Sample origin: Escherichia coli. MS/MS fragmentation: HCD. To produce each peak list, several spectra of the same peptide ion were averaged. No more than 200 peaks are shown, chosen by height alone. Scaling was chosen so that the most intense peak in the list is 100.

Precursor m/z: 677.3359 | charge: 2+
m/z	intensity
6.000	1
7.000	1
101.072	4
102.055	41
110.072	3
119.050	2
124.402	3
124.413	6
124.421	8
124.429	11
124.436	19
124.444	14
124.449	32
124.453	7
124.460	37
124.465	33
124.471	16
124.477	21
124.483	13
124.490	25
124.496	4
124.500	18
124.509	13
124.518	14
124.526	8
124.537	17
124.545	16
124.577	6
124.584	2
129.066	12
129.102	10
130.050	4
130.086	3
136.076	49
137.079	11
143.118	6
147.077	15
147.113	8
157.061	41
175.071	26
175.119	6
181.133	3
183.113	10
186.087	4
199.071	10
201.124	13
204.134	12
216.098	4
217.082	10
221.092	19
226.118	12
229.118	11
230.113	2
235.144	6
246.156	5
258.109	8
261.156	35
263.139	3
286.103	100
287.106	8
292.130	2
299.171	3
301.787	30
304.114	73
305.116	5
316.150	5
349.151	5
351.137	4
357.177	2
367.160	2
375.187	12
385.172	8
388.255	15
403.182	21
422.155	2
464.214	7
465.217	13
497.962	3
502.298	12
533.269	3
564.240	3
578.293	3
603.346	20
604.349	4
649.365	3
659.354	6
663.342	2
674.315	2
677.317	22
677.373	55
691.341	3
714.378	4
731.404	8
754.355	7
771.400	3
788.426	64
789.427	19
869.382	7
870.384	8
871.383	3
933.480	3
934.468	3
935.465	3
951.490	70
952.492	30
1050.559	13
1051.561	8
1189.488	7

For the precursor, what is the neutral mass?
The neutral mass is 1352.657 Da, from (m/z − 1.00728) × 2.

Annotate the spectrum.
* 101.072 = imm Q
* 102.055 = imm E
* 129.102 = y1-18
* 130.086 = y1-17
* 136.076 = imm Y
* 137.079 = imm Y iso1
* 147.077 = a2
* 147.113 = y1
* 157.061 = b2-18
* 175.071 = b2
* 186.087 = int. GQ
* 199.071 = int. SE-18
* 201.124 = int. EV-28
* 204.134 = y2
* 216.098 = int. TN
* 217.082 = int. SE
* 221.092 = int. YG
* 229.118 = int. EV
* 230.113 = int. QT
* 235.144 = int. VY-28
* 261.156 = y3
* 263.139 = int. VY
* 286.103 = b3-18
* 287.106 = b3-18 iso1
* 299.171 = int. NI(me)G
* 304.114 = b3
* 305.116 = b3 iso1
* 316.150 = int. SEV
* 349.151 = int. YGQ
* 375.187 = a4
* 385.172 = b4-18
* 388.255 = y4
* 403.182 = b4
* 502.298 = y5
* 603.346 = y6
* 604.349 = y6 iso1
* 714.378 = y7-17
* 731.404 = y7
* 771.400 = y8-17
* 788.426 = y8
* 789.427 = y8 iso1
* 933.480 = y9-18
* 934.468 = y9-17
* 935.465 = y9-17 iso1
* 951.490 = y9
* 952.492 = y9 iso1
* 1050.559 = y10
* 1051.561 = y10 iso1

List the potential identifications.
{"SSEVYGQTNI(me)GGK": 0.99}

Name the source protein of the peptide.
Glycerol kinase (glpK, P0A6F3), residues 221 to 233.